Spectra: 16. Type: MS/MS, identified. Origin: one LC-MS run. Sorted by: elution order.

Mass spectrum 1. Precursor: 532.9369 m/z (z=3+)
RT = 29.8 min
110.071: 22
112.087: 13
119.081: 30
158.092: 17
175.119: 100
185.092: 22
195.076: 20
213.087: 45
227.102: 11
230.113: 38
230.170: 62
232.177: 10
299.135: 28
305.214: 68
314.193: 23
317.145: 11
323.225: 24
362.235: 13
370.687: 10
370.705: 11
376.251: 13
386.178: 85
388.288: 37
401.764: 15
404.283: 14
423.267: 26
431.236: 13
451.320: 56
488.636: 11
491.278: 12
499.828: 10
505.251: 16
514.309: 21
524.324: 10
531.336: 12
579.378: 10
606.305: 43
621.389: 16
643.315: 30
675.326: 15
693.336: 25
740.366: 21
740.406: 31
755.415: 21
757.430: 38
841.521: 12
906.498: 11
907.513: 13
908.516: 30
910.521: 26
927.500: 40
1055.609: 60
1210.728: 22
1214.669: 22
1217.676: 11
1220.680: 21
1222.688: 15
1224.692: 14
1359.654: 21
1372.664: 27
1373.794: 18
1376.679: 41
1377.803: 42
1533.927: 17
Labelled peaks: immonium R-NH3 = 112.087, y1-NH3 = 158.092, y1 = 175.119, cleaved tag = 305.214, y2-NH3 = 314.193, b1 = 362.235, y6-NH3 2+ = 370.705, b2 = 491.278, y4-NH3 = 514.309, y4 = 531.336, b3 = 606.305, b4-H2O = 675.326, b4 = 693.336, y6-NH3 = 740.406, y6 = 757.430, y8-CH4SO = 927.500
Potential peptides: {"(+304.21)-GEDSM(+15.99)PESLRR": 0.99}
Molecular formula: C58[13C]7H110N18[15N]2O24S; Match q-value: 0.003

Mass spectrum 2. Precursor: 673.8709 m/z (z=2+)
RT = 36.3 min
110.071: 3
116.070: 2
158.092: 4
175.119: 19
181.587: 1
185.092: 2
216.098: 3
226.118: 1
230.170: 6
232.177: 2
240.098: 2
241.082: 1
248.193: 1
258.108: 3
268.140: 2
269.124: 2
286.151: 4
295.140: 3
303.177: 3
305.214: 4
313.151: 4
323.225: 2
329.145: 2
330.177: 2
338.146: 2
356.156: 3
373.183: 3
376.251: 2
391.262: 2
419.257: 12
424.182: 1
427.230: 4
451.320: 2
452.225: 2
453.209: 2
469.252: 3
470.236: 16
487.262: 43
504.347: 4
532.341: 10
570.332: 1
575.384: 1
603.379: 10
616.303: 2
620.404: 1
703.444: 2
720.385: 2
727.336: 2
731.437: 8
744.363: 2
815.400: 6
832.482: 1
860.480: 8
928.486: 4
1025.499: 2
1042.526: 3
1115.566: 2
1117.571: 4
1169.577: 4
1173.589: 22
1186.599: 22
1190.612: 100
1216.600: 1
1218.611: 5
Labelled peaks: y1-NH3 = 158.092, y1 = 175.119, internal PS = 185.092, internal SQ = 216.098, internal QE-H2O = 240.098, internal QE = 258.108, y2-NH3 = 286.151, internal PSQ-H2O = 295.140, y2 = 303.177, cleaved tag = 305.214, internal PSQ = 313.151, internal AQE = 329.145, y3-NH3 = 373.183, a1 = 391.262, b1 = 419.257, y4-H2O = 469.252, y4-NH3 = 470.236, y4 = 487.262, a2 = 504.347, b2 = 532.341, a3 = 575.384, b3 = 603.379, y5 = 616.303, a4 = 703.444, y6-NH3 = 727.336, b4 = 731.437, y6 = 744.363, y7 = 815.400, a5 = 832.482, b5 = 860.480, y8 = 928.486
Potential peptides: {"(+304.21)-NLAQEPSQR": 0.99}
Molecular formula: C50[13C]7H96N16[15N]2O19; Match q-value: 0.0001

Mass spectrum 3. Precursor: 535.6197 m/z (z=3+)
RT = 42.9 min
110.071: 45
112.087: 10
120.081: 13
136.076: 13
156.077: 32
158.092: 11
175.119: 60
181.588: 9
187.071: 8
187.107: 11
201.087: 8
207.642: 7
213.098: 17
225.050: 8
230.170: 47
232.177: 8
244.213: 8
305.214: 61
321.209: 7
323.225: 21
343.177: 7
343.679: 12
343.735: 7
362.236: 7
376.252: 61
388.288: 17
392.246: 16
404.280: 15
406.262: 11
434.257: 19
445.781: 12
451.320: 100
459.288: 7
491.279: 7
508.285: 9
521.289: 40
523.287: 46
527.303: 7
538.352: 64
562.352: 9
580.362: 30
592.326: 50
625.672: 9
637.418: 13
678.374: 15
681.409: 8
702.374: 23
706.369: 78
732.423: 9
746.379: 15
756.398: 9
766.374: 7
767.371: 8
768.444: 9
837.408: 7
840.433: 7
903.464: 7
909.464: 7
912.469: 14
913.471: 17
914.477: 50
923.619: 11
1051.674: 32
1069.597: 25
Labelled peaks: cleaved tag = 305.214, b1 = 392.246, y1 = 451.320, b2 = 521.289, y2-H2O = 562.352, y2 = 580.362, b3 = 592.326, a4 = 678.374, y3 = 681.409, b4 = 706.369, y4 = 768.444, b5 = 837.408
Potential peptides: {"(+304.21)-SEANMSTEK(+304.21)": 0.99}
Molecular formula: C54[13C]14H115N13[15N]4O24S; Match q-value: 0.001

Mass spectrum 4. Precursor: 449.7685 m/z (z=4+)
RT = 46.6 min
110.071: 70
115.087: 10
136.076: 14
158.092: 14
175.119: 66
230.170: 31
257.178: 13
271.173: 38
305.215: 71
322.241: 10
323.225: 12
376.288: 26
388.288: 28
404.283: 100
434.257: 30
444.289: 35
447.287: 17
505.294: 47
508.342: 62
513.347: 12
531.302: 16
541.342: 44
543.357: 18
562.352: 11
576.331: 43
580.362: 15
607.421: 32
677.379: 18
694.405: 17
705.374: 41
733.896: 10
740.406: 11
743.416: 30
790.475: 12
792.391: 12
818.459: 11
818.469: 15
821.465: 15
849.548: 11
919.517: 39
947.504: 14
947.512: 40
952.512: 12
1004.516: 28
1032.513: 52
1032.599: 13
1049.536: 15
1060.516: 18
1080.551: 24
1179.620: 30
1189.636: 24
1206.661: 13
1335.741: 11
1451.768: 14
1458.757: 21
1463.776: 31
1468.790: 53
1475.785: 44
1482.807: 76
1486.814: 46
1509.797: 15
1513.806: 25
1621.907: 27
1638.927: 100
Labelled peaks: y1-NH3 = 158.092, y1 = 175.119, cleaved tag = 305.215, b2-NH3 = 543.357, y2 = 607.421, a4 = 790.475, b4 = 818.469, y4 = 849.548, a5 = 919.517, b5 = 947.512, b7 = 1189.636, y8 = 1335.741
Potential peptides: {"(+304.21)-RVEEELEK(+304.21)R": 0.90}
Molecular formula: C65[13C]14H136N18[15N]4O24; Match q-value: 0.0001

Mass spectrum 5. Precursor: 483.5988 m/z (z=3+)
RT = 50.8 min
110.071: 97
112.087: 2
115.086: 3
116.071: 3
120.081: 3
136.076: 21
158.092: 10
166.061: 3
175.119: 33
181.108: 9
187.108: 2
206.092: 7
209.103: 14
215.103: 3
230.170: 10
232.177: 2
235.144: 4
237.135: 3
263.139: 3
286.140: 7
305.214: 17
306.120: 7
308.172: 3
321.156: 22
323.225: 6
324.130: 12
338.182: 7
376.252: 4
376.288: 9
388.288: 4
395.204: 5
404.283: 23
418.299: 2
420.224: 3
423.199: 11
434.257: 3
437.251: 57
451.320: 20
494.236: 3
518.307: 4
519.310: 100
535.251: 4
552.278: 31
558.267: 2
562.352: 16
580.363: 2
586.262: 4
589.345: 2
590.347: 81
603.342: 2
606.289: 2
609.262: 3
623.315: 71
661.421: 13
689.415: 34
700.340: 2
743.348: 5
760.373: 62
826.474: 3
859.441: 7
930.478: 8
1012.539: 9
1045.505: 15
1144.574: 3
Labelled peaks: immonium H = 110.071, immonium R-NH3 = 112.087, immonium Y = 136.076, y1-NH3 = 158.092, y1 = 175.119, internal HA-CO = 181.108, internal DV-CO = 187.108, internal HA = 209.103, internal DV = 215.103, internal VY-CO = 235.144, internal VH = 237.135, internal VY = 263.139, internal DAV = 286.140, cleaved tag = 305.214, internal AVH = 308.172, y2-NH3 = 321.156, internal HAD = 324.130, y2 = 338.182, a1 = 376.288, b1 = 404.283, y3-NH3 = 420.224, internal DAVH = 423.199, y3 = 437.251, b2 = 519.310, y4-NH3 = 535.251, y4 = 552.278, a3 = 562.352, b3 = 590.347, y5-NH3 = 606.289, y5 = 623.315, a4 = 661.421, b4 = 689.415, y6-NH3 = 743.348, y6 = 760.373, b5 = 826.474, y7 = 859.441, y8 = 930.478, b7 = 1012.539, y9 = 1045.505
Potential peptides: {"(+304.21)-VDAVHADVYR": 0.99}
Molecular formula: C58[13C]7H102N16[15N]2O19; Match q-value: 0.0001

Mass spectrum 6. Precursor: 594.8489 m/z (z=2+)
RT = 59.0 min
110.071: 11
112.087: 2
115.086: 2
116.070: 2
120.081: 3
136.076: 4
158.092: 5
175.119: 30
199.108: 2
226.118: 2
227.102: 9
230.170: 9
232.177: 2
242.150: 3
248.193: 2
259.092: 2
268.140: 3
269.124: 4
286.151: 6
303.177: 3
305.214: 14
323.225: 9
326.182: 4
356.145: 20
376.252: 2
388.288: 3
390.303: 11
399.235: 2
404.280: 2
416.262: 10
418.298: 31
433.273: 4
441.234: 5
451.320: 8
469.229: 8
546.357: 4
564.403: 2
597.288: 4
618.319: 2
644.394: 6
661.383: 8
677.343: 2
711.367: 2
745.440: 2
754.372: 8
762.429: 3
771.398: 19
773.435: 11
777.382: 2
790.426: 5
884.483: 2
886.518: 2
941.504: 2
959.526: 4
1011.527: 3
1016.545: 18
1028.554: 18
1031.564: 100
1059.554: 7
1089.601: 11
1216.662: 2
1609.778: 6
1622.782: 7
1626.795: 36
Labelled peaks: immonium R-NH3 = 112.087, y1-NH3 = 158.092, y1 = 175.119, y2-NH3 = 286.151, y2 = 303.177, cleaved tag = 305.214, internal PEE = 356.145, a1 = 390.303, y3-NH3 = 399.235, y3 = 416.262, b1 = 418.298, internal PEEI = 469.229, internal PEEIQ = 597.288, b3 = 644.394, a4 = 745.440, y6-NH3 = 754.372, y6 = 771.398, b4 = 773.435, b5 = 886.518
Potential peptides: {"(+304.21)-LPEEIQR": 0.95}
Molecular formula: C46[13C]7H90N12[15N]2O16; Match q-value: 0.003

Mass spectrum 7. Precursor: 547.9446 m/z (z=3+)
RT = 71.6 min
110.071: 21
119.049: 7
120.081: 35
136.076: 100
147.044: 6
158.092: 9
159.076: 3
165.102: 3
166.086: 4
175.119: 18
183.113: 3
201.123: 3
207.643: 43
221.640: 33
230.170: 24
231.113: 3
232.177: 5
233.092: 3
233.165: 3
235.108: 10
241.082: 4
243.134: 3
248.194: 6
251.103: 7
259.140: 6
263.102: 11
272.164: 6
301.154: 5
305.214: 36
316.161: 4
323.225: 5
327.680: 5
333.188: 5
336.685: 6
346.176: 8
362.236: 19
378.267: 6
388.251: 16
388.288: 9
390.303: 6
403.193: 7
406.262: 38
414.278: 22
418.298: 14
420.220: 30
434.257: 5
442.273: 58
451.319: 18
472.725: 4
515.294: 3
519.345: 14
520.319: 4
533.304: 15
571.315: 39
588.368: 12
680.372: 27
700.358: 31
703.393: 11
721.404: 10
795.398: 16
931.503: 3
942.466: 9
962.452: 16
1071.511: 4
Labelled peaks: immonium H = 110.071, immonium F = 120.081, y1-NH3 = 158.092, internal GT = 159.076, y1 = 175.119, internal IS-H2O = 183.113, internal IS = 201.123, b1 2+ = 221.640, internal FD-CO = 235.108, y2-NH3 = 259.140, internal FD = 263.102, cleaved tag = 305.214, y3-NH3 = 316.161, y3 = 333.188, y4-NH3 = 403.193, a1 = 414.278, y4 = 420.220, b1 = 442.273, b5-H2O 2+ = 472.725, y5-H2O = 515.294, y5 = 533.304, b2 = 571.315, y6 = 680.372, b3 = 700.358, y7 = 795.398, y8 = 942.466, b5 = 962.452, y9 = 1071.511
Potential peptides: {"(+304.21)-HEEFDFISGTR": 0.99}
Molecular formula: C67[13C]7H109N17[15N]2O23; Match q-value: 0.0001

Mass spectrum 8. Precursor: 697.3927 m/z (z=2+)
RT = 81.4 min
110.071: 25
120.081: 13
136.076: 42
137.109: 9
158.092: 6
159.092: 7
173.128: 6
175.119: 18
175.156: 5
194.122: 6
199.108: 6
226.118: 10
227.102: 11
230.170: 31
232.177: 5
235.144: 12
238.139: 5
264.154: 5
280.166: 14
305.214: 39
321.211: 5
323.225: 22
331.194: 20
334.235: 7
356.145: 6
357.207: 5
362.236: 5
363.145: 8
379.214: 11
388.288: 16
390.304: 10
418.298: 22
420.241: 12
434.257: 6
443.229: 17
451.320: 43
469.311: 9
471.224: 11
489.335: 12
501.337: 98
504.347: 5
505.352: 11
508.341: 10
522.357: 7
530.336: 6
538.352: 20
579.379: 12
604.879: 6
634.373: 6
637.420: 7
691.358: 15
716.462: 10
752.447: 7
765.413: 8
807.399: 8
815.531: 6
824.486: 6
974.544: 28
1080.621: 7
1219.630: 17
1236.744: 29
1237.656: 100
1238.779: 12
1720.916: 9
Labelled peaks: y1-NH3 = 158.092, y1 = 175.119, cleaved tag = 305.214, b1 = 420.241, b3 = 634.373, b4 = 765.413, y10 = 974.544
Potential peptides: {"(+304.21)-DITMVAGGLGR": 0.90}
Molecular formula: C53[13C]7H105N15[15N]2O18S; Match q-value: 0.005

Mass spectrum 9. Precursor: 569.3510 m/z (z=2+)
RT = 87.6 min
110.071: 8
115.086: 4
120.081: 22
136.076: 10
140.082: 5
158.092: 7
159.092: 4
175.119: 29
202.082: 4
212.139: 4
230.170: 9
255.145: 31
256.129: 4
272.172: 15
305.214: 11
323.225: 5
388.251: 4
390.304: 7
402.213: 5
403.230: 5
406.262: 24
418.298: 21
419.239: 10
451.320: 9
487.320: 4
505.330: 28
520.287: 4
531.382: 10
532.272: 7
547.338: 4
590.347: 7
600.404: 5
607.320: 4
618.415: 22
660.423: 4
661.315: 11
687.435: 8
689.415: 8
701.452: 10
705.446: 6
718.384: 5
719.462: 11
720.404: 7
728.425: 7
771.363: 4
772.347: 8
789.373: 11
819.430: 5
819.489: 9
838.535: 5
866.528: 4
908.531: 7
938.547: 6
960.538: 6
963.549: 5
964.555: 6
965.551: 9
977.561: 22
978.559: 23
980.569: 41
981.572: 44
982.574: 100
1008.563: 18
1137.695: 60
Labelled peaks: immonium F = 120.081, y1-NH3 = 158.092, y1 = 175.119, y2-NH3 = 255.145, y2 = 272.172, cleaved tag = 305.214, a1 = 390.304, y3-NH3 = 402.213, b1 = 418.298, y3 = 419.239, y4 = 520.287, b2 = 531.382, b3-H2O = 600.404, y5 = 607.320, b3 = 618.415, b4-H2O = 701.452, b4 = 719.462, y6 = 720.404, a5 = 838.535, b5 = 866.528, parent = 1137.695
Potential peptides: {"(+304.21)-LLSTFPR": 0.99}
Molecular formula: C47[13C]7H89N11[15N]2O13; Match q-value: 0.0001

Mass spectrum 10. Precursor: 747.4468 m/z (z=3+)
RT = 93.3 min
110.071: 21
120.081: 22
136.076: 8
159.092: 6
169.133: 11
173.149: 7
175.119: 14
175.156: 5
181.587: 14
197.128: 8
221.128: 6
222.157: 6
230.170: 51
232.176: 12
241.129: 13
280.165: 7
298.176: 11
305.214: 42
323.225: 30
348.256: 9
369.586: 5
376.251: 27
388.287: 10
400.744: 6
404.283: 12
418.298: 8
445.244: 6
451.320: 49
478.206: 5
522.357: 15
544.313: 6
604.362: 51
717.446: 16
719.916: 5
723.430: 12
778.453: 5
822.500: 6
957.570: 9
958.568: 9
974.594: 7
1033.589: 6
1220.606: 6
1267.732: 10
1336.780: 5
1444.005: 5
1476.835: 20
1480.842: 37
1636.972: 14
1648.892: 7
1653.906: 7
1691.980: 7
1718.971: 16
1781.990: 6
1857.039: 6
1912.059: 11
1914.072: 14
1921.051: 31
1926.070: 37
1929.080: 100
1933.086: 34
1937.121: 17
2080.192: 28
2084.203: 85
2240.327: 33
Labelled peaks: immonium F = 120.081, internal PVT-H2O = 280.165, internal PVT = 298.176, cleaved tag = 305.214, a1 = 348.256, b1 = 376.251, internal PVTF = 445.244, y1 = 451.320, y2 = 522.357, internal PVTFV = 544.313, b3 = 604.362, b4 = 717.446, y4 = 723.430, y5 = 822.500, b6-NH3 = 957.570, b6-NH3 isotope = 958.568, b6 = 974.594, y12 = 1636.972, b13 = 1718.971, parent = 2240.327
Potential peptides: {"(+304.21)-ALDLTRPVTFVSNAK(+304.21)": 0.99}
Molecular formula: C89[13C]14H172N22[15N]4O28; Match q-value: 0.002

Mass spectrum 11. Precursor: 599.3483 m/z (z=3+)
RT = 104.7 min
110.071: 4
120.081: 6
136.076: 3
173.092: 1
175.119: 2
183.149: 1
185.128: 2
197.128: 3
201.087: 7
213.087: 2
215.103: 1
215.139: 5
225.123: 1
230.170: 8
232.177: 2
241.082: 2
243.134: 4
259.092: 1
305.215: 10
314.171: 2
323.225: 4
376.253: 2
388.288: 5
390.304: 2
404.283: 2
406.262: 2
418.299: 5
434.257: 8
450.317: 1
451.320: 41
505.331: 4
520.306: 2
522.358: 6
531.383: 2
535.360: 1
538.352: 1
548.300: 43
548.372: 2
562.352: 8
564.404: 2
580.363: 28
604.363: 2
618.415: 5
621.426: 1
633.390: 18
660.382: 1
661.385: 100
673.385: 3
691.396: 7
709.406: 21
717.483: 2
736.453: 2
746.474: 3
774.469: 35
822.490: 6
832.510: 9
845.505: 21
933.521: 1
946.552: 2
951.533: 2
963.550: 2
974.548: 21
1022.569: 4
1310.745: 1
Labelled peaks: internal AE-CO = 173.092, internal IA = 185.128, internal AE = 201.087, internal EL-CO = 215.139, internal EL-H2O = 225.123, internal EE-H2O = 241.082, internal EL = 243.134, internal EE = 259.092, cleaved tag = 305.215, internal IAE = 314.171, a1 = 406.262, b1 = 434.257, y1 = 451.320, a2 = 520.306, b2 = 548.300, y2-H2O = 562.352, y2 = 580.363, a3 = 633.390, b3 = 661.385, y9-NH3 2+ = 673.385, y3-H2O = 691.396, y3 = 709.406, a4 = 746.474, b4 = 774.469, y4 = 822.490, b5 = 845.505, y5-H2O = 933.521, a6 = 946.552, y5 = 951.533, b6 = 974.548, y6 = 1022.569
Potential peptides: {"(+304.21)-ENLIAELEEK(+304.21)": 0.99}
Molecular formula: C67[13C]14H136N14[15N]4O26; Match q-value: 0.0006

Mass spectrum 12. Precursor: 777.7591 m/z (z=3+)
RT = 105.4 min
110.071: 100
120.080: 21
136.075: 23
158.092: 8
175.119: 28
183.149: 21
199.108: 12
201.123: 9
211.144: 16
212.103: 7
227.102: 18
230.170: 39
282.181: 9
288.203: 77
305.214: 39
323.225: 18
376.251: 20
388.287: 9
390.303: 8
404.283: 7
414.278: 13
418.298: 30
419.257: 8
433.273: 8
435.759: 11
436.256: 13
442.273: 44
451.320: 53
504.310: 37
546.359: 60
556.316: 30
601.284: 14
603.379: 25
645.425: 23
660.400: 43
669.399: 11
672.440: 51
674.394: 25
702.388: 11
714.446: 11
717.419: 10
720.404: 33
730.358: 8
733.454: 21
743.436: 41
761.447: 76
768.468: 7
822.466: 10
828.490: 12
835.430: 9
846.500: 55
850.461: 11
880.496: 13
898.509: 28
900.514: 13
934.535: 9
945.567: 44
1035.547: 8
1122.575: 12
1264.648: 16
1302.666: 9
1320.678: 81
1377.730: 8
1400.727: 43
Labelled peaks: immonium H = 110.071, immonium F = 120.080, y1-NH3 = 158.092, y1 = 175.119, internal LP-CO = 183.149, internal PT = 199.108, internal SL = 201.123, internal LP = 211.144, y2 = 288.203, cleaved tag = 305.214, b1 = 376.251, b2 = 433.273, b3 = 504.310, internal PTSSLD = 601.284, b4 = 603.379, b5 = 660.400, y6-H2O = 702.388, y6 = 720.404, a6 = 733.454, b6-H2O = 743.436, b6 = 761.447, y7 = 835.430, b7-H2O = 880.496, b7 = 898.509, y9 = 1035.547, y10 = 1122.575, y12-H2O = 1302.666, y12 = 1320.678
Potential peptides: {"(+304.21)-AGAVGTHLPTSSLDIFGDLR": 0.99}
Molecular formula: C97[13C]7H168N26[15N]2O32; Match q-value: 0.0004

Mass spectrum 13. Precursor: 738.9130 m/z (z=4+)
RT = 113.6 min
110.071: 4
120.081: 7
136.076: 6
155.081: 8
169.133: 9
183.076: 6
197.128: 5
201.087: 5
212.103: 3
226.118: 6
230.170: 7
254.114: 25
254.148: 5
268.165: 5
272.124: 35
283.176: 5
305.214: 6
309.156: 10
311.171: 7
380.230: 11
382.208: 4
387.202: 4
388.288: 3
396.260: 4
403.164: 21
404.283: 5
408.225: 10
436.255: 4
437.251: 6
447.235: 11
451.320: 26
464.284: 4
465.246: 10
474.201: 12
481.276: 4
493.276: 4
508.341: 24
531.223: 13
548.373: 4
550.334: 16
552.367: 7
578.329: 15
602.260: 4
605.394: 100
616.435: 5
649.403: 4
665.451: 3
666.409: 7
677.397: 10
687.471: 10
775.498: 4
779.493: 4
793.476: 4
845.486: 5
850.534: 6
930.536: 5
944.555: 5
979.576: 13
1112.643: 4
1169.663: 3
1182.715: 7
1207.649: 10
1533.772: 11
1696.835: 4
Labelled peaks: internal GP = 155.081, internal PV-CO = 169.133, b2-H2O = 183.076, internal PV = 197.128, b2 = 201.087, internal GGP = 212.103, internal AGP = 226.118, b3-H2O = 254.114, internal GPV = 254.148, internal PGL = 268.165, b3 = 272.124, cleaved tag = 305.214, internal PGPG = 309.156, internal GGPV = 311.171, internal PVAGG = 382.208, b4 = 403.164, internal PGPGV = 408.225, internal PAPGL = 436.255, y1 = 451.320, internal PGLPV = 464.284, internal PGPGVG = 465.246, b5 = 474.201, y2 = 508.341, b6 = 531.223, b7 = 602.260, y3 = 605.394, y5 = 775.498, y10 = 1182.715
Potential peptides: {"(+42.01)-ASAMAGAGPAPGLPVAGGPVVPGPGVGIPGK(+304.21)": 0.90}
Molecular formula: C127[13C]7H219N33[15N]2O37S; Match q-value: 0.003

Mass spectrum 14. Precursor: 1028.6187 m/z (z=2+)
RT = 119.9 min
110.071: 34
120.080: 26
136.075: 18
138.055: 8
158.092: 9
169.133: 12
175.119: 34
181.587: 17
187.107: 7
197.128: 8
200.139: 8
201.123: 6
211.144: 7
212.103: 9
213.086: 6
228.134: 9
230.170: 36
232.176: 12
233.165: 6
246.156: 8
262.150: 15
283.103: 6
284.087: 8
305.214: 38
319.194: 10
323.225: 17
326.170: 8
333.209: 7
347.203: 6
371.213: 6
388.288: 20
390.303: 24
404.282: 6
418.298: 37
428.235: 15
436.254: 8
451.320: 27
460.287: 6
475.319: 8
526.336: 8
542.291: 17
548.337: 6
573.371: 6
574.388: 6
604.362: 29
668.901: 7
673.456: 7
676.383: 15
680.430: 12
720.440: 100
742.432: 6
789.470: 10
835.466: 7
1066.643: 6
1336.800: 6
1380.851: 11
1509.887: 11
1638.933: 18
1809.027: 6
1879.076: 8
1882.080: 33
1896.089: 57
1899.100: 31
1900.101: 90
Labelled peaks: immonium F = 120.080, y1-NH3 = 158.092, y1 = 175.119, y2 = 246.156, cleaved tag = 305.214, y3 = 347.203, a1 = 390.303, b1 = 418.298, y4 = 460.287, y5 = 573.371, b6 2+ = 668.901, b3 = 676.383, y6 = 720.440, b7 2+ = 742.432, b4 = 789.470, y7 = 835.466, b6 = 1336.800, y9 = 1380.851, y10 = 1509.887, y11 = 1638.933
Potential peptides: {"(+304.21)-IEEIK(+304.21)DFLLTAR": 0.99}
Molecular formula: C82[13C]14H160N18[15N]4O26; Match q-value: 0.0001

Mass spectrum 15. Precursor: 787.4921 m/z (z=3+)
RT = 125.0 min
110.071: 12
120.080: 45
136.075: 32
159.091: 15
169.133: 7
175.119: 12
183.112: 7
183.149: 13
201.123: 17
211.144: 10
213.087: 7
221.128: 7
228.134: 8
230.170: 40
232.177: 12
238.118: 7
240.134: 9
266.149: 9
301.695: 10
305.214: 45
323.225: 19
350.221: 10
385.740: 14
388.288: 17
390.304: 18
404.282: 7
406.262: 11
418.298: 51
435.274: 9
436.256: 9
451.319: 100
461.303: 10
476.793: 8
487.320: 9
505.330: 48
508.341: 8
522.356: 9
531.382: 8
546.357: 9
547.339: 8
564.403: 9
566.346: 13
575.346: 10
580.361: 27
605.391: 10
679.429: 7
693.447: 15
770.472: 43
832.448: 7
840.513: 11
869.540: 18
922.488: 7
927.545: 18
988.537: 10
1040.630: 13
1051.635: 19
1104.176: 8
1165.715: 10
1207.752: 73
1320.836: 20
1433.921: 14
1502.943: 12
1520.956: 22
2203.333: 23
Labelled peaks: immonium F = 120.080, cleaved tag = 305.214, a1 = 390.304, b1 = 418.298, y1 = 451.319, b2 = 531.382, y2 = 580.361, y3 = 693.447, y4 = 840.513, y5 = 927.545, y6 = 1040.630, b5 = 1207.752, b6 = 1320.836, b7 = 1433.921, b8-H2O = 1502.943, b8 = 1520.956
Potential peptides: {"(+304.21)-ILK(+304.21)EDILSFLEK(+304.21)": 0.99}
Molecular formula: C92[13C]21H189N17[15N]6O29; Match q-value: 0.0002

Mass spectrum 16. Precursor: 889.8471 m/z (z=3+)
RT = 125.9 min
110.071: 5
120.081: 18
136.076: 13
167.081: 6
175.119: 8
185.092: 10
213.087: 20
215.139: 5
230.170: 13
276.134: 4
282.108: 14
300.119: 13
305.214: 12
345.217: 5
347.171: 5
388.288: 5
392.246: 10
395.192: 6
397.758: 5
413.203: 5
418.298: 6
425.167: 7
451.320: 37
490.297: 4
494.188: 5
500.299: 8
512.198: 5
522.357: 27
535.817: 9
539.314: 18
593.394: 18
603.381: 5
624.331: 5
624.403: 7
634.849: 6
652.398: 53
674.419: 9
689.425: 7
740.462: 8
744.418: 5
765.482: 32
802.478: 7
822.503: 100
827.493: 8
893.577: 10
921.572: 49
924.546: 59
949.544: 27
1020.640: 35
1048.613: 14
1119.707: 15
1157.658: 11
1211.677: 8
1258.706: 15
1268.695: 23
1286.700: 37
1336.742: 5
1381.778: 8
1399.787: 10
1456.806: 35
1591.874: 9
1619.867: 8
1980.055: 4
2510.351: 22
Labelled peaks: immonium F = 120.081, internal PS-H2O = 167.081, internal PS = 185.092, internal PD = 213.087, internal PDS-H2O = 282.108, internal PDS = 300.119, cleaved tag = 305.214, b1 = 392.246, internal PDSL = 413.203, internal PDPD = 425.167, y1 = 451.320, internal PDPDS = 512.198, y2 = 522.357, b2 = 539.314, y3 = 593.394, a3 = 624.403, b3 = 652.398, y4 = 740.462, b4 = 765.482, b5 = 822.503, y5 = 827.493, a6 = 893.577, b6 = 921.572, y6 = 924.546, b7 = 1020.640, b8 = 1119.707, y10 = 1336.742
Potential peptides: {"(+304.21)-SFLIGVVVPDPDSLPSFAAK(+304.21)": 0.99}
Molecular formula: C113[13C]14H201N23[15N]4O34; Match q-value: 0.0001
Likely co-fragmented peptide: (+304.21)-LRDPAAAASELGYVFQAITLTR/3 at m/z 889.83, with y1 = 175.119, y4 = 490.297, y5 = 603.381, y6 = 674.419, b3 = 689.425, y7 = 802.478, y8 = 949.544, y9 = 1048.613, b9 = 1157.658, y10 = 1211.677, y11 = 1268.695, b10 = 1286.700, y12 = 1381.778, b11 = 1399.787, b12 = 1456.806, b13 = 1619.867

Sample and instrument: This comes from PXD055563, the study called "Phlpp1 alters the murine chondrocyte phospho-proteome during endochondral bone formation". The sample under study is from Mus musculus. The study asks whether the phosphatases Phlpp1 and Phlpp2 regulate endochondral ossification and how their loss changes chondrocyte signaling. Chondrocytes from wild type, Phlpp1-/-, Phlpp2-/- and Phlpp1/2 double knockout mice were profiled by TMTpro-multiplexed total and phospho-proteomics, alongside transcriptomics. Sample conditions: material: chondrocytes; extract: total protein (unenriched); fraction: 08. Proteins were digested with trypsin. Source instrument: Orbitrap Fusion Lumos.